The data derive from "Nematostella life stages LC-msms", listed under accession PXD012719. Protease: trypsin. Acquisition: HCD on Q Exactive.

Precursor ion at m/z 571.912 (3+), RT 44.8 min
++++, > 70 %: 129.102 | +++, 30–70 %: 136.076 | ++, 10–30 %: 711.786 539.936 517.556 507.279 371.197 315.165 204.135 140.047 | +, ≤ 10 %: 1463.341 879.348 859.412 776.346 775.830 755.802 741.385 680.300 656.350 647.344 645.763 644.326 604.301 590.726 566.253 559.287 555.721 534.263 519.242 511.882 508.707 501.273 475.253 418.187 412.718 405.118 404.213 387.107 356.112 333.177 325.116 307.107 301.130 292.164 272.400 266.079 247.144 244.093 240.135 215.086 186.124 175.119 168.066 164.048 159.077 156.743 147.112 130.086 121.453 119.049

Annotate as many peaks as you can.
129.102 (y1-18), 130.086 (y1-17), 136.076 (imm. Y), 147.112 (y1), 186.124 (y2-18), 204.135 (y2), 292.164 (b2), 315.165 (y3-18), 333.177 (y3), 404.213 (y4), 418.187 (b6^2+), 475.253 (y5), 508.707 (y9^2+), 517.556 (y13^3+), 555.721 (b8^2+), 604.301 (y6), 645.763 (y11-17^2+), 680.300 (b5-18), 711.786 (y12^2+), 755.802 (b12^2+), 775.830 (y13^2+), 879.348 (y8)

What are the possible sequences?
#1 YKDQYHC(+57.02)DEAAEGK (near certain)